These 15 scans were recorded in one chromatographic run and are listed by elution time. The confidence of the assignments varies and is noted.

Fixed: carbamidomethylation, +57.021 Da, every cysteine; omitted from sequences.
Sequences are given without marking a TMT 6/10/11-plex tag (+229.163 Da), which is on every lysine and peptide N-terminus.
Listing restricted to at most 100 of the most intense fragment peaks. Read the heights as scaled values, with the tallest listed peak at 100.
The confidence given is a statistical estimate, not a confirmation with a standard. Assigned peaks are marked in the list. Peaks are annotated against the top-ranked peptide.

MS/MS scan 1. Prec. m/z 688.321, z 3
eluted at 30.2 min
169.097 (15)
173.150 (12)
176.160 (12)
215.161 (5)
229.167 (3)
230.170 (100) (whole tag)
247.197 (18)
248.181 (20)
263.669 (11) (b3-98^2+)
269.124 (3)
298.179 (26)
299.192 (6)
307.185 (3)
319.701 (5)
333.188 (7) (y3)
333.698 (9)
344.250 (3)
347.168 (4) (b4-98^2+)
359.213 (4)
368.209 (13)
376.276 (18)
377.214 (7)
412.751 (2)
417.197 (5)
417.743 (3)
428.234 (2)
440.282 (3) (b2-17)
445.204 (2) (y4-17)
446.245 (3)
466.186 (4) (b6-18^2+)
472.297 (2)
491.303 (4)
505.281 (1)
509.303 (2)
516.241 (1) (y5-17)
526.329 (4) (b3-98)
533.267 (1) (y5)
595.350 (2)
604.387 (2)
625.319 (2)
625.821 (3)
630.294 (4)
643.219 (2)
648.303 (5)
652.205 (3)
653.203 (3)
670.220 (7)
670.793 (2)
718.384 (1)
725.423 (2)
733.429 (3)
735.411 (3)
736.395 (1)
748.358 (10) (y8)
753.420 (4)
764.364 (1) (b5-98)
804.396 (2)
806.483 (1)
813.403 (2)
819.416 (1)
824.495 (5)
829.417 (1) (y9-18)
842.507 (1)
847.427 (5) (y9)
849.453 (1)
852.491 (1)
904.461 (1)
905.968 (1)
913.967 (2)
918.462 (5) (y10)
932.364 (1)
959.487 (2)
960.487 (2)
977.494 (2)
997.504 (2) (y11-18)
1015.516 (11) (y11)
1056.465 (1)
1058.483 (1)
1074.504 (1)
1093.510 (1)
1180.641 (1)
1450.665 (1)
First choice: RAS[Phospho]S[Phospho]ASVPAVGASAEGTR
Confidence in the match: 0.75
Other possibilities: RAS[Phospho]SAS[Phospho]VPAVGASAEGTR (0.20)
Same sequence; the site is what is uncertain.
Taxon: Homo sapiens

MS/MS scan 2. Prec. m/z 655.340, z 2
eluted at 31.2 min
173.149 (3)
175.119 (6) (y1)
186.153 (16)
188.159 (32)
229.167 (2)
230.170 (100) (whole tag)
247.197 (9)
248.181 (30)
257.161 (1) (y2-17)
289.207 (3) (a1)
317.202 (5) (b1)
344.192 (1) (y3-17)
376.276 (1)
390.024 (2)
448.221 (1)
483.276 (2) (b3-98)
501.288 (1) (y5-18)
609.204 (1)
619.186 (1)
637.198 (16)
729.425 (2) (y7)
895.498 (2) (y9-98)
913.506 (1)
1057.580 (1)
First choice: SPS[Phospho]PLGTSVR
Confidence in the match: 0.70
Other possibilities: S[Phospho]PSPLGTSVR (0.15); SPSPLGT[Phospho]SVR (0.05)
Same sequence; the site is what is uncertain.
Taxon: Homo sapiens

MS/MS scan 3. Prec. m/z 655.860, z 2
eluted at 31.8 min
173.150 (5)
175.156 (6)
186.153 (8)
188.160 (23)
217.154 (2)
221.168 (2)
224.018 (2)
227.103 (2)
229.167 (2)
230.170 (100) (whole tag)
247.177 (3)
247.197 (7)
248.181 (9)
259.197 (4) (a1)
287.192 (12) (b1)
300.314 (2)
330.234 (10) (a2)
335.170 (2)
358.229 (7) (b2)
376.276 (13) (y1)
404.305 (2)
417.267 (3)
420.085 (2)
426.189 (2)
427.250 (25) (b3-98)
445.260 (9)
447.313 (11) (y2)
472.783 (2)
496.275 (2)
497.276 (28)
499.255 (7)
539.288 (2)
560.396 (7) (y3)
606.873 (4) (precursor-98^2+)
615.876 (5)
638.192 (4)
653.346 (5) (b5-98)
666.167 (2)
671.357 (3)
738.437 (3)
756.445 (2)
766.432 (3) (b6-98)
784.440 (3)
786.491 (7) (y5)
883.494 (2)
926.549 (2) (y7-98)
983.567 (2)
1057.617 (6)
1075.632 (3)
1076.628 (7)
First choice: GAS[Phospho]PELAK
Confidence in the match: 0.99
Other possibilities: none in contention
Matched intensity: 55% | Taxon: Homo sapiens | Residues whose order the peaks leave open: P4-E5

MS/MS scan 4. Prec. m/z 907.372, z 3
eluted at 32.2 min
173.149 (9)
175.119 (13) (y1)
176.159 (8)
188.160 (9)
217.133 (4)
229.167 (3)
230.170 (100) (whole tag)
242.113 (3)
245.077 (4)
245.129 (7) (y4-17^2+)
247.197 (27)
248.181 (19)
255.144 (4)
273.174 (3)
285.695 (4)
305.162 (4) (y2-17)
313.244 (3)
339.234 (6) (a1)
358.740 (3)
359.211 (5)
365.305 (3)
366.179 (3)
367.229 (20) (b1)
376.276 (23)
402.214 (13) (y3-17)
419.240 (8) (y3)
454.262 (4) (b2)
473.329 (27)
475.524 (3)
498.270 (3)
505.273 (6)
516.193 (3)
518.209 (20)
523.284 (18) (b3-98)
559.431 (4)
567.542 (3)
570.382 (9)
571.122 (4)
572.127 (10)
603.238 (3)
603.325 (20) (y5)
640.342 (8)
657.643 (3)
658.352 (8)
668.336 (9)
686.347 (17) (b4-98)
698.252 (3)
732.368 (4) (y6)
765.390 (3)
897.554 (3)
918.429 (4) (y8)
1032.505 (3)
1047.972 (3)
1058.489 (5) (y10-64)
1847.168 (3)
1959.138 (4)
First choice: HSS[Phospho]YPAGTEDDEGM[Oxidation]GEEPSPFR
Confidence in the match: 0.70
Other possibilities: HSSYPAGT[Phospho]EDDEGM[Oxidation]GEEPSPFR (0.15); another sequence or form (0.15)
Same sequence; the site is what is uncertain.
Taxon: Homo sapiens

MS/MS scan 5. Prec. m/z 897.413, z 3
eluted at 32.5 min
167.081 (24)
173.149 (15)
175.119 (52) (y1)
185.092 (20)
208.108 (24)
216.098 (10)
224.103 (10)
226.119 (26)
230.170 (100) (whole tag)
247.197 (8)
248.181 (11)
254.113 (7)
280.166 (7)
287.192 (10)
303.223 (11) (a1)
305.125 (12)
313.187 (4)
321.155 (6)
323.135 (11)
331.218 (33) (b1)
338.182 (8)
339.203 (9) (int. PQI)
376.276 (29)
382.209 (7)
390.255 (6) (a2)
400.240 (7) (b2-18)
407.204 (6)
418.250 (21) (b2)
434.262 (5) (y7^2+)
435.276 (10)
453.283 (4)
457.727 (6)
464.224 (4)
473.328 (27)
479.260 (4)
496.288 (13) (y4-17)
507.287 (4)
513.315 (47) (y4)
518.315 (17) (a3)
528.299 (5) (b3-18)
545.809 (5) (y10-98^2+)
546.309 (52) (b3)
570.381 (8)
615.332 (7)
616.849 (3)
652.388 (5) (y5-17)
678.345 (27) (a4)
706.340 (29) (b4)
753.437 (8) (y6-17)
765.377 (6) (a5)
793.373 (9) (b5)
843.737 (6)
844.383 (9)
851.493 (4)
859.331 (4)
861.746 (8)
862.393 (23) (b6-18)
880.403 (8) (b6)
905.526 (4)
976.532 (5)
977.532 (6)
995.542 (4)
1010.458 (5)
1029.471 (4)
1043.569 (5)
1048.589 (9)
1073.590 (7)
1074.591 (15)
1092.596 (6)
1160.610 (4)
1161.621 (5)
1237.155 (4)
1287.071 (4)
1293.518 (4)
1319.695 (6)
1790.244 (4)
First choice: TSQCSSPSLSAS[Phospho]PGS[Phospho]PTRPQIR
Confidence in the match: 0.50
Other possibilities: TSQCSSPS[Phospho]LSASPGS[Phospho]PTRPQIR (0.20); TSQCSSPSLS[Phospho]ASPGS[Phospho]PTRPQIR (0.10); another sequence or form (0.20)
Same sequence; the site is what is uncertain.
Taxon: Homo sapiens

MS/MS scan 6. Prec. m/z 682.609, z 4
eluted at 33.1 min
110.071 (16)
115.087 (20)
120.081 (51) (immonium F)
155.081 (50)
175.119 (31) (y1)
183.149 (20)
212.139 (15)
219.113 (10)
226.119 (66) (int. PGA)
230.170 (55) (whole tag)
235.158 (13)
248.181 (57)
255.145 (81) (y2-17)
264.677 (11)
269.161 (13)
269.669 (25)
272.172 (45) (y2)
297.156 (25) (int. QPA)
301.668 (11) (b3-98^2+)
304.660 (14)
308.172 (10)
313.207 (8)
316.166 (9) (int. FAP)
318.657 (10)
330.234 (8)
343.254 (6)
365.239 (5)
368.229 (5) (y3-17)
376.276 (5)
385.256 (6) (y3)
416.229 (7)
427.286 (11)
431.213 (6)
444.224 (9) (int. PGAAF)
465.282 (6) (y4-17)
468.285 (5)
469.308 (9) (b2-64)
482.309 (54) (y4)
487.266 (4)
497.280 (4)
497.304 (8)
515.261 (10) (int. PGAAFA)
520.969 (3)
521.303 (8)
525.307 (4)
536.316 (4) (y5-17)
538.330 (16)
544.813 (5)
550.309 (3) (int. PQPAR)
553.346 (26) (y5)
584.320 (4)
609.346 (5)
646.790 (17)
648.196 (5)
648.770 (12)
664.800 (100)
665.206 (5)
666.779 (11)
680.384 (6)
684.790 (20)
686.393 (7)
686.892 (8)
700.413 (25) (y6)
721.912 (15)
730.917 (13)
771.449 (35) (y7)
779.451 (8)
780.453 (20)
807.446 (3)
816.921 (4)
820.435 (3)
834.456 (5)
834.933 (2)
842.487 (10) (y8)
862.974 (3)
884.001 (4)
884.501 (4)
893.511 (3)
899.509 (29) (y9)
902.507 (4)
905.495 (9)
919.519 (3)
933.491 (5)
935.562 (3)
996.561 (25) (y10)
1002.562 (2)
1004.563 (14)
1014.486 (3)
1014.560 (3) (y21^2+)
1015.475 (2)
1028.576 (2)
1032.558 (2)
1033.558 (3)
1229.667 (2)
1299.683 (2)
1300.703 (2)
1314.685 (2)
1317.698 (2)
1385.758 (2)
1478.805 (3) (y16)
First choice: M[Oxidation]RS[Phospho]PQPARPGSAAVPGAAFAPIPR
Confidence in the match: 0.98
Other possibilities: none in contention
Matched intensity: 46% | Taxon: Homo sapiens | Residues whose order the peaks leave open: M1-S3, P4-R8, P9-V14

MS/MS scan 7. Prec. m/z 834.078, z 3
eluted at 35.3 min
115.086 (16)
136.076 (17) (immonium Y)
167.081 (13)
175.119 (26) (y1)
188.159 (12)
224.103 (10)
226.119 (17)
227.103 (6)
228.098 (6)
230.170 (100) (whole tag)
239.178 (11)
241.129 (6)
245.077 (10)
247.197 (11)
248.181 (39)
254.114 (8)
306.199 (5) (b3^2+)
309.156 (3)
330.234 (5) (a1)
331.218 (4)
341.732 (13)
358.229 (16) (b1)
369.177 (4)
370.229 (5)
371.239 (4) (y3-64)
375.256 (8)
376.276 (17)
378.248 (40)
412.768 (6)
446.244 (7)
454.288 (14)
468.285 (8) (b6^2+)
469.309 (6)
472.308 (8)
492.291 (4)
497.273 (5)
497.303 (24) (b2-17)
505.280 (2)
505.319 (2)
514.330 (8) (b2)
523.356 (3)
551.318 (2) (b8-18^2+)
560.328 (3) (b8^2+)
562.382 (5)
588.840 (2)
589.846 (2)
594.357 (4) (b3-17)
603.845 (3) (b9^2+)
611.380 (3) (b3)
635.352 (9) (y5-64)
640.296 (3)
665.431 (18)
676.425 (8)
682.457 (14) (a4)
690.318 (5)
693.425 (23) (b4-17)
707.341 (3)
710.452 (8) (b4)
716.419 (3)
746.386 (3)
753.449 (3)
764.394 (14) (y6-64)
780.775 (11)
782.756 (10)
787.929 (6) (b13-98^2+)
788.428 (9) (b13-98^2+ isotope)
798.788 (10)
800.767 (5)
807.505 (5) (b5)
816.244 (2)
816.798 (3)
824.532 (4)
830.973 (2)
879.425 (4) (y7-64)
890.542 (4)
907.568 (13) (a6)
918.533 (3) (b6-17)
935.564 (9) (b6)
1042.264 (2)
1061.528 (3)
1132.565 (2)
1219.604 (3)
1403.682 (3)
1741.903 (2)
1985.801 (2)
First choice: QRPVPQPSSAS[Phospho]LDEYTLM[Oxidation]R
Confidence in the match: 0.70
Other possibilities: QRPVPQPSSASLDEY[Phospho]TLM[Oxidation]R (0.20); QRPVPQPSS[Phospho]ASLDEYTLM[Oxidation]R (0.05)
Same sequence; the site is what is uncertain.
Taxon: Homo sapiens

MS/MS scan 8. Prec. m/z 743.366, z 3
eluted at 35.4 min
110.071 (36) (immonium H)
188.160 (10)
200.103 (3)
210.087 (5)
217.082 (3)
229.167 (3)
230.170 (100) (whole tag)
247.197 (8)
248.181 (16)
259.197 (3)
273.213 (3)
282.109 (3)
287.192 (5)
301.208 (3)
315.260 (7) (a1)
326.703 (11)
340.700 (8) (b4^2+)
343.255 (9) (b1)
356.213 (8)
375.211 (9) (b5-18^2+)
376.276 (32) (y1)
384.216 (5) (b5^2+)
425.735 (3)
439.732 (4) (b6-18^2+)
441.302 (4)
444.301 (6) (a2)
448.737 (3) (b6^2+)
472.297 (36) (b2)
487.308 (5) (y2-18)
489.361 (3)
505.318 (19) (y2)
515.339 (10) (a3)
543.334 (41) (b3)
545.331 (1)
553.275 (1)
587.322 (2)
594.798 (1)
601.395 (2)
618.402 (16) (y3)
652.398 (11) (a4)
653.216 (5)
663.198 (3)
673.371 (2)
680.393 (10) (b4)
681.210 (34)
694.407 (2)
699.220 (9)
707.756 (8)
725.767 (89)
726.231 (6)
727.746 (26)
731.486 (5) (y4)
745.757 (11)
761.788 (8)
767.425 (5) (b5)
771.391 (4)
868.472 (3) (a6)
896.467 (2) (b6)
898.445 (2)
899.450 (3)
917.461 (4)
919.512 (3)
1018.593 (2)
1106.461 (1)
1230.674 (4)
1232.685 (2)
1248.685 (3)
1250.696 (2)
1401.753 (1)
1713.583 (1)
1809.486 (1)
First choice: LEAHSEM[Oxidation]GS[Phospho]TEILEK
Confidence in the match: 0.60
Other possibilities: LEAHSEM[Oxidation]GST[Phospho]EILEK (0.40)
Same sequence; the site is what is uncertain.
Taxon: Homo sapiens

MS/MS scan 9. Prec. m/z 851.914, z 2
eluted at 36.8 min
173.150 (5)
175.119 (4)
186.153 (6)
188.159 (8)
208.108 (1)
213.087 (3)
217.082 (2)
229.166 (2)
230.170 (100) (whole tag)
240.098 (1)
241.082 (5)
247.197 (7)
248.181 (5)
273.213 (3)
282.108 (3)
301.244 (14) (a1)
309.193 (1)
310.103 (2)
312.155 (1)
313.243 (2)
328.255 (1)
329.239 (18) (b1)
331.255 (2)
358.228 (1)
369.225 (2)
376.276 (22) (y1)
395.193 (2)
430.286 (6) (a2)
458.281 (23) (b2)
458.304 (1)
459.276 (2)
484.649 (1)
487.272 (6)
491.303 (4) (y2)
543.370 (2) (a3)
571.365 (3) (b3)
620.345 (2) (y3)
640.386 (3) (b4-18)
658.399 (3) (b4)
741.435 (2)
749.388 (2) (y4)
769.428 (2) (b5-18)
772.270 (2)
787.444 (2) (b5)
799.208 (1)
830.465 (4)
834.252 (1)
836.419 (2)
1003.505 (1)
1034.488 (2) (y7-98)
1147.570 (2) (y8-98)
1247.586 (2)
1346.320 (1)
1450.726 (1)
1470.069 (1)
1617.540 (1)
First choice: VELSES[Phospho]EEDK
Confidence in the match: 0.80
Other possibilities: VELS[Phospho]ESEEDK (0.20)
Same sequence; the site is what is uncertain.
Taxon: Homo sapiens

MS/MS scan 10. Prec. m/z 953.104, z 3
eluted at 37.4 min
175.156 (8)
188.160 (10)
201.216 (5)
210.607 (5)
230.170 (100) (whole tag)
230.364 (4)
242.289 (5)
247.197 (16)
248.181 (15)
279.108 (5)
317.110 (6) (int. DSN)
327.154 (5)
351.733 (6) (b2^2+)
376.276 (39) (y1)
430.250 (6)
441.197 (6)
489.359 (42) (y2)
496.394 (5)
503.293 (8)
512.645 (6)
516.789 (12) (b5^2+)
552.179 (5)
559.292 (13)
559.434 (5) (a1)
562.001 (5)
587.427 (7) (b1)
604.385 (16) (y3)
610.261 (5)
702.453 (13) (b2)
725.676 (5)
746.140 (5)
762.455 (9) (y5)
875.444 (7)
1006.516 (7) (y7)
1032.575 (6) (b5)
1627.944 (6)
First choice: KDSNELS[Phospho]DS[Phospho]AGEEDSADLK
Confidence in the match: 0.90
Other possibilities: none in contention
Matched intensity: 63% | Taxon: Homo sapiens | Residues whose order the peaks leave open: S3-E5, L6-E12, E13-D14, S15-A16

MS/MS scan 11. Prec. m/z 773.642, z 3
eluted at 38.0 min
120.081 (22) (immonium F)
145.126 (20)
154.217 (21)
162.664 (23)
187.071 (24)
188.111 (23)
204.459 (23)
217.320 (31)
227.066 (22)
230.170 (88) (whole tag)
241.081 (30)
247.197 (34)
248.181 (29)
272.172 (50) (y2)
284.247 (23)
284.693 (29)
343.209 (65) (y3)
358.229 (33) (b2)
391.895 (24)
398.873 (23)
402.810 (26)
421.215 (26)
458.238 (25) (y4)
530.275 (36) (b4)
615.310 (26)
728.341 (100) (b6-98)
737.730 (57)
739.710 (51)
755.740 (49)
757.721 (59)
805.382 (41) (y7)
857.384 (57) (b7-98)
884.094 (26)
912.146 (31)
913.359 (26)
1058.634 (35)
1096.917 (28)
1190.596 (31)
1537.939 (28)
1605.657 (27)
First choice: GAGDT[Phospho]DEEGEEDAFEDAPR
Confidence in the match: 0.90
Other possibilities: none in contention
Matched intensity: 36% | Taxon: Homo sapiens | Residues whose order the peaks leave open: G1-A2, G3-D4, T5-D12, A13-E15, P18-R19

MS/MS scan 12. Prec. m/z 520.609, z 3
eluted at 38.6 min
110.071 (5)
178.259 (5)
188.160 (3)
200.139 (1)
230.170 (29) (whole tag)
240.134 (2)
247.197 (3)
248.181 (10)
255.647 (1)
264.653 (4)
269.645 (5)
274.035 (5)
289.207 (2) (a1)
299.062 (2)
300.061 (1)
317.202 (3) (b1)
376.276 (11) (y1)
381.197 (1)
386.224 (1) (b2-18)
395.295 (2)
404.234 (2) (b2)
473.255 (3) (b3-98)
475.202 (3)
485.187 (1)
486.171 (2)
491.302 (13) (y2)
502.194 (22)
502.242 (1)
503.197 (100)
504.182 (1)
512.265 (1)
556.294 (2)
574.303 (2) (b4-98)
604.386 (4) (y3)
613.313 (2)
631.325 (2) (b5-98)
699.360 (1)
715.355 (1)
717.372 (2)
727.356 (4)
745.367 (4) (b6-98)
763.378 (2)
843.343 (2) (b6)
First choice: SSS[Phospho]TGNLLDK
Confidence in the match: 0.65
Other possibilities: SSST[Phospho]GNLLDK (0.30); SS[Phospho]STGNLLDK (0.05)
Same sequence; the site is what is uncertain.
Taxon: Homo sapiens

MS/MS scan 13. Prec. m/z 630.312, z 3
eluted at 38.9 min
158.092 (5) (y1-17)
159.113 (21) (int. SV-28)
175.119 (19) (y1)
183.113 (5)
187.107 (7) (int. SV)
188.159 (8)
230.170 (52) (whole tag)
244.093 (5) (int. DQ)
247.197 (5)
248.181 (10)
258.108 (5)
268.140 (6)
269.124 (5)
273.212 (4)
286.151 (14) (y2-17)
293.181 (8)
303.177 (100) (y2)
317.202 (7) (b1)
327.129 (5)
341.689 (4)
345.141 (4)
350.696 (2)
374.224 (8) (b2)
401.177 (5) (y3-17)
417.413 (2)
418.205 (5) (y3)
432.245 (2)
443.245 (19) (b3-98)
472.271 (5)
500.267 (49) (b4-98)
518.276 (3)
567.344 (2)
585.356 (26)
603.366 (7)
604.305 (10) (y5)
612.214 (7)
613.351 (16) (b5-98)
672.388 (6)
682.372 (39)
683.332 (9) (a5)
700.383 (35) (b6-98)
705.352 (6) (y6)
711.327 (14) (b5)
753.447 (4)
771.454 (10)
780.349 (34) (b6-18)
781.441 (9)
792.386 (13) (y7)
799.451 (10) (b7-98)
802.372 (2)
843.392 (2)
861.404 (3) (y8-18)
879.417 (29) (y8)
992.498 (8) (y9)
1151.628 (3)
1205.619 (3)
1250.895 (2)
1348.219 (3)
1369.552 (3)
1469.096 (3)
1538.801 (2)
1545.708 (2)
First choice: SGS[Phospho]GISVISSTSVDQR
Confidence in the match: 0.99
Other possibilities: none in contention
Matched intensity: 69% | Taxon: Homo sapiens | Residues whose order the peaks leave open: S3-I5, S6-V7, S12-V13

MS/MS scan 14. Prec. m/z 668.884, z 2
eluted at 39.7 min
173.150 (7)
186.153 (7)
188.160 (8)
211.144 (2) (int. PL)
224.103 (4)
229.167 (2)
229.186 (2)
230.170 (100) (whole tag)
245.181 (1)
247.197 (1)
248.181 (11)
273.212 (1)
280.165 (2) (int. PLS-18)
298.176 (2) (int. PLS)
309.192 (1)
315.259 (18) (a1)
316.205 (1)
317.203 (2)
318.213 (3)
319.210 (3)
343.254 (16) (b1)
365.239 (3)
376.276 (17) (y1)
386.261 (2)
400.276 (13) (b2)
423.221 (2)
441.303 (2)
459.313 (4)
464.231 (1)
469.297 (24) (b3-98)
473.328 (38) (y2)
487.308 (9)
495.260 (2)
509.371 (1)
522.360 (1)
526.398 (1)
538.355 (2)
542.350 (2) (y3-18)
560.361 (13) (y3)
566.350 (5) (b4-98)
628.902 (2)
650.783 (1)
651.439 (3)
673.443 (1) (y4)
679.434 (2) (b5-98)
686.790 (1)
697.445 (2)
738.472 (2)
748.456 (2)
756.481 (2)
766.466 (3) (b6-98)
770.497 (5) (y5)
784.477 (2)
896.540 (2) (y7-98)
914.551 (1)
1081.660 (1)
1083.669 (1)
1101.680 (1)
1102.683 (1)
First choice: IGS[Phospho]PLSPK
Confidence in the match: 0.99
Other possibilities: none in contention
Matched intensity: 71% | Taxon: Homo sapiens | Residues whose order the peaks leave open: none

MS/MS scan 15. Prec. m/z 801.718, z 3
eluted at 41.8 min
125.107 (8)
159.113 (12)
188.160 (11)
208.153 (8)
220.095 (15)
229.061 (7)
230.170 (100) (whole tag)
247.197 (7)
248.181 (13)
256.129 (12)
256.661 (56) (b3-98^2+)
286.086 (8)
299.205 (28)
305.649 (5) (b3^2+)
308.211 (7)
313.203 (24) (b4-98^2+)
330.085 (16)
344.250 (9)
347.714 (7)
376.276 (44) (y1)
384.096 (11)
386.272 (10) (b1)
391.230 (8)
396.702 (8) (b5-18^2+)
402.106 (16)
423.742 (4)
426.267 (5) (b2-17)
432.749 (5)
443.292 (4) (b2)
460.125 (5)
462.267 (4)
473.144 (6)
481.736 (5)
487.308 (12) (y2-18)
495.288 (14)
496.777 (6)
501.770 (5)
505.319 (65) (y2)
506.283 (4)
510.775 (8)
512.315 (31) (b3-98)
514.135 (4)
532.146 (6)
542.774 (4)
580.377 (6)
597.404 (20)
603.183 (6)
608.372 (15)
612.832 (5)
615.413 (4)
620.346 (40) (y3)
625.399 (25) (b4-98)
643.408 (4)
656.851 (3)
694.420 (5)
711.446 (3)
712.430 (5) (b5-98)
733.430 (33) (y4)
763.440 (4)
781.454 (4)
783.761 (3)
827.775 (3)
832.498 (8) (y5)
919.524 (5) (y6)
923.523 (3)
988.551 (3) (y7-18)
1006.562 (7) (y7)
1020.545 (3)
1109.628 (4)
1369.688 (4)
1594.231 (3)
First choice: RGS[Phospho]ISSM[Oxidation]S[Phospho]SVSSVLDEK
Confidence in the match: 0.30
Other possibilities: RGS[Phospho]ISSM[Oxidation]SS[Phospho]VSSVLDEK (0.25); RGS[Phospho]ISS[Phospho]M[Oxidation]SSVSSVLDEK (0.25); RGS[Phospho]IS[Phospho]SM[Oxidation]SSVSSVLDEK (0.15)
Same sequence; the site is what is uncertain.
Taxon: Homo sapiens

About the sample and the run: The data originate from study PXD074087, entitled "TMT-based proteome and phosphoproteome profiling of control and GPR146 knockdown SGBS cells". This sample is of Homo sapiens origin. Experimental condition: strain: SGBS; material: preadipocyte cells; extract: TiO2-enriched phosphopeptides; multiplexed conditions: control and GPR146 knockdown, 3 replicates each. Proteins were subjected to digestion with trypsin. Instrument: Orbitrap Fusion Lumos; fragmentation: HCD.